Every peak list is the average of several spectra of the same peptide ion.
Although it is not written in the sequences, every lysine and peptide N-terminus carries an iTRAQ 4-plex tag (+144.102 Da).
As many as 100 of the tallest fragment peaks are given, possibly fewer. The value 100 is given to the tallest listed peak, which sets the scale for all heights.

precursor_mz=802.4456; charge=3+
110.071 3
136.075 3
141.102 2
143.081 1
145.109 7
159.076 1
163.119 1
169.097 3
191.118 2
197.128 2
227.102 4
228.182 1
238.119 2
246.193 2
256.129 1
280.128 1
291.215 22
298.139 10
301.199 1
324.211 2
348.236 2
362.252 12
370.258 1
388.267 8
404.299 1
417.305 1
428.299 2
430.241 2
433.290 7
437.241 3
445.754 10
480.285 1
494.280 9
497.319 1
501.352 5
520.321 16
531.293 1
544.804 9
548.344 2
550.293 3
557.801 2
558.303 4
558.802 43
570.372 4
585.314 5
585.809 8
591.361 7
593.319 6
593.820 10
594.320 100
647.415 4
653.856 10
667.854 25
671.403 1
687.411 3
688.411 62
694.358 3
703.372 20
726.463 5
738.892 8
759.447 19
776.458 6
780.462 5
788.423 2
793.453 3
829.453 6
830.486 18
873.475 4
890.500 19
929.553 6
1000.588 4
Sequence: KMVENPEAFAAVAAPASAAK, 99%
Modified residues: only the fixed ones; Explained intensity: 81%; Bond coverage: 19 of 19
Interpreted peaks: internal AP-CO (141.10), internal AA (143.08), cleaved tag (145.11), internal AS (159.08), internal AP (169.10), internal PE (227.10), internal PAS-H2O (238.12), internal PAS (256.13), internal PEA-H2O (280.13), y1 (291.22), internal PEA (298.14), b3^2+ (324.21), y2 (362.25), b1 (417.31), y3 (433.29), b5-NH3^2+ (437.24), b5^2+ (445.75), b6^2+ (494.28), y4 (520.32), b2 (548.34), b7-NH3^2+ (550.29), b7^2+ (558.80), b8-H2O^2+ (585.31), b8-NH3^2+ (585.81), y5 (591.36), b8^2+ (594.32), b3 (647.42), b9^2+ (667.85), y6 (688.41), b10^2+ (703.37), b11^2+ (738.89), y7 (759.45), b4 (776.46), b12^2+ (788.42), y8 (830.49), b5-NH3 (873.48), b5 (890.50), y9 (929.55), y10 (1000.59)

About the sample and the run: organism=Plasmodium falciparum. MS/MS fragmentation: HCD.